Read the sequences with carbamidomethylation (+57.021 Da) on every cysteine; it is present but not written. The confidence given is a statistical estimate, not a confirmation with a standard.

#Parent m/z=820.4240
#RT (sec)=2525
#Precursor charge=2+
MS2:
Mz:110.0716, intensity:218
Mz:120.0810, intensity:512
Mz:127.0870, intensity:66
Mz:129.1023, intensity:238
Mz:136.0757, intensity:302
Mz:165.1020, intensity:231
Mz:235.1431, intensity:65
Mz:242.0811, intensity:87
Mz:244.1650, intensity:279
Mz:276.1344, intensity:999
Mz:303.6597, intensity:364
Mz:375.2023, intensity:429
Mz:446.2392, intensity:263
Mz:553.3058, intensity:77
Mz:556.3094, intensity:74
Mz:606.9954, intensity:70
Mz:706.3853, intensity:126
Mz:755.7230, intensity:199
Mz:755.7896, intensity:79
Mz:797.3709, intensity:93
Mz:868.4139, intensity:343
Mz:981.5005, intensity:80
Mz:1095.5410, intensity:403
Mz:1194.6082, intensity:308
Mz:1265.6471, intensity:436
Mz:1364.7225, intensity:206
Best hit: FQVAVNLAEDTAHPK
Match confidence: confident
Intensity explained: 75%; Bonds covered: 9 of 14; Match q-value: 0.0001; From protein: E3 ubiquitin-protein ligase TRIM4 (TRIM4, Q9C037); Location: 305-319; Taxon: Homo sapiens; Neutral mass: 1638.833 Da; Stretches of unproven order: F1-Q2, E9-D10, T11-H13, P14-K15
Peak identities: 110.0716 imm. H, 120.0810 imm. F, 129.1023 y1-H2O, 244.1650 y2, 276.1344 b2, 375.2023 b3, 446.2392 b4, 553.3058 y5, 797.3709 y7, 868.4139 y8, 981.5005 y9, 1095.5410 y10, 1194.6082 y11, 1265.6471 y12, 1364.7225 y13

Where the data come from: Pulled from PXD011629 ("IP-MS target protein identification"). Conditions of this sample: material: SDS-PAGE gel band of immunoprecipitate; treatment: immunoprecipitation with monoclonal antibody; extract: antibody pull-down, in-gel digest. The sample was digested using trypsin. The spectra were recorded with HCD fragmentation.